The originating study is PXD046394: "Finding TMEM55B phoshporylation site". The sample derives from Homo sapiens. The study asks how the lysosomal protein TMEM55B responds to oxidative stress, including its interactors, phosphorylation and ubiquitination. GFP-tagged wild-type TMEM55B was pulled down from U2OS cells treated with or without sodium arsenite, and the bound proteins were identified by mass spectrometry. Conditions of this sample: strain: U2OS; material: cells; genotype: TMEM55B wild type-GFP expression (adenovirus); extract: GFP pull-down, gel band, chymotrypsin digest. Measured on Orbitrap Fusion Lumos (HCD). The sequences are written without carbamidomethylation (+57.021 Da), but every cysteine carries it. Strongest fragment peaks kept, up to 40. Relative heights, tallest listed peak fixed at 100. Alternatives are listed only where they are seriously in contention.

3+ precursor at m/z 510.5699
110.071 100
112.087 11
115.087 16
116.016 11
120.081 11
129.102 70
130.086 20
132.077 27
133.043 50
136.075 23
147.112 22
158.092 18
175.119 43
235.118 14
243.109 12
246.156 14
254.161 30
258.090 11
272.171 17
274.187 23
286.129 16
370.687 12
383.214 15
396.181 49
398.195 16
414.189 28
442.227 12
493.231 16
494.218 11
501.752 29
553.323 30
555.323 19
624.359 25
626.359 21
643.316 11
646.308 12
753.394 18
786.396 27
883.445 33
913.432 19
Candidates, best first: {"NQQVM(+15.99)CEAGLHAR": "firm"}
PTMs: oxidation on M5
Chemical formula: C60H100N22O21S2
Calculated monoisotopic mass: 1528.6875 Da
Error: +0.3 ppm
Bond coverage: 8 of 12
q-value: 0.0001
Taxon: Homo sapiens
Neutral mass: 1528.688 Da
Order not shown by the fragments: N1-Q2, Q3-M5, G9-L10
Assigned peaks:
110.071 100 imm. H
112.087 11 imm. R-NH3
115.087 16 unassigned
116.016 11 unassigned
120.081 11 unassigned
129.102 70 unassigned
130.086 20 unassigned
132.077 27 unassigned
133.043 50 imm. C(cam)
136.075 23 unassigned
147.112 22 unassigned
158.092 18 y1-NH3
175.119 43 y1
235.118 14 unassigned
243.109 12 b2
246.156 14 y2
254.161 30 unassigned
258.090 11 unassigned
272.171 17 unassigned
274.187 23 unassigned
286.129 16 unassigned
370.687 12 unassigned
383.214 15 y3
396.181 49 unassigned
398.195 16 unassigned
414.189 28 unassigned
442.227 12 unassigned
493.231 16 unassigned
494.218 11 unassigned
501.752 29 unassigned
553.323 30 y5
555.323 19 unassigned
624.359 25 y6
626.359 21 unassigned
643.316 11 unassigned
646.308 12 unassigned
753.394 18 y7
786.396 27 unassigned
883.445 33 unassigned
913.432 19 y8